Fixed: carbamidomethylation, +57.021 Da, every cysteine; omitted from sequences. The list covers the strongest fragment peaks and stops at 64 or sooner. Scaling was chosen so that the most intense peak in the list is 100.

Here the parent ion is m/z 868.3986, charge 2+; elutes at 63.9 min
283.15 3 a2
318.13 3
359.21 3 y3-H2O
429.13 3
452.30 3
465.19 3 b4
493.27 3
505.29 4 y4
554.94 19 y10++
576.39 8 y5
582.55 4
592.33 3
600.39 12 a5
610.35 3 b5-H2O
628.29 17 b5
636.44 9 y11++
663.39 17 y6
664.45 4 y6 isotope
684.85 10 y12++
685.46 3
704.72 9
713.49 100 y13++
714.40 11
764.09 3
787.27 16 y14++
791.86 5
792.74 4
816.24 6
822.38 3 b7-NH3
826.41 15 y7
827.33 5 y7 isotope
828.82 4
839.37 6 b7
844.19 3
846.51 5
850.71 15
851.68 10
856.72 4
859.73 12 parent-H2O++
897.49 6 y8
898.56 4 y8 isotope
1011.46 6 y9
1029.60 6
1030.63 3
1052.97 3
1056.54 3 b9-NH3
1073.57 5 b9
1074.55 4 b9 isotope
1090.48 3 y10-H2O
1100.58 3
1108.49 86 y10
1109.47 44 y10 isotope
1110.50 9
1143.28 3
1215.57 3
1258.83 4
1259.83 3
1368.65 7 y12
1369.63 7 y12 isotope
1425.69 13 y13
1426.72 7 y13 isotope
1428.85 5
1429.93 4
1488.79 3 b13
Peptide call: YFGPYPNAYSAQETK (99%)
Elemental formula: C81H110N18O25
Mass error: -3.6 ppm
Share of listed intensity explained: 76%
Bonds covered: 12 of 14
Organism: Staphylococcus aureus
Order not shown by the fragments: Q12-E13, T14-K15

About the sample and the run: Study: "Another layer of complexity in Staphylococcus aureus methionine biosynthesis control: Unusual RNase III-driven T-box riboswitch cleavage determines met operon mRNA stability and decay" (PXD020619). The sample was taken from Staphylococcus aureus subsp. aureus str. Newman. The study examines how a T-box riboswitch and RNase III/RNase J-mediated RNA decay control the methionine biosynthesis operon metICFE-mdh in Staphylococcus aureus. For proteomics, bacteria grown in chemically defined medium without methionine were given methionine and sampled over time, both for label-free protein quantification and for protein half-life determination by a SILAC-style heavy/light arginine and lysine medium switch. The peptides result from digestion with trypsin. How were the ions fragmented? By CID. The fragment scans are low resolution (about ±0.5 m/z).